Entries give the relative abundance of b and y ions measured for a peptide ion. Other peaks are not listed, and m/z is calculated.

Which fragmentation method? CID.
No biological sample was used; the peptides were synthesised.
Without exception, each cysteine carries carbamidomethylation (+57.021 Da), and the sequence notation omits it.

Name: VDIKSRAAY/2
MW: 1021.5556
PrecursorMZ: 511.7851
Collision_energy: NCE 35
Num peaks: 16
182.08 5 y1
215.10 8 b2
328.19 3 b3
348.20 6 y6^2+
350.21 2 b6^2+
385.73 3 b7^2+
404.74 100 y7^2+
421.25 11 b8^2+
456.28 1 b4
462.25 13 y8^2+
480.26 6 y4
567.29 28 y5
695.38 15 y6
770.45 2 b7
808.47 4 y7
841.49 4 b8

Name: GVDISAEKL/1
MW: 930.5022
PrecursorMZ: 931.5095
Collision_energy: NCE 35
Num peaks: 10
385.21 2 b4
389.24 2 y3
460.28 7 y4
472.24 5 b5
543.28 15 b6
547.31 2 y5
660.39 4 y6
672.32 37 b7
775.42 2 y7
800.41 100 b8

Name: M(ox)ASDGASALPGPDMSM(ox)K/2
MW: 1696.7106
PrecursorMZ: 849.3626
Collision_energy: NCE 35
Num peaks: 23
421.14 2 b4
512.22 2 y4
549.20 2 b6
575.27 1 y11^2+
636.23 3 b7
639.30 2 y13^2+
707.27 6 b8
724.30 2 y6
740.33 4 y15^2+
775.84 2 y16^2+
781.32 3 y7
820.35 45 b9
878.37 100 y8
917.40 1 b10
974.42 3 b11
991.46 18 y9
1062.50 5 y10
1149.53 11 y11
1186.50 1 b13
1220.56 2 y12
1277.59 4 y13
1392.61 2 y14
1551.61 1 b16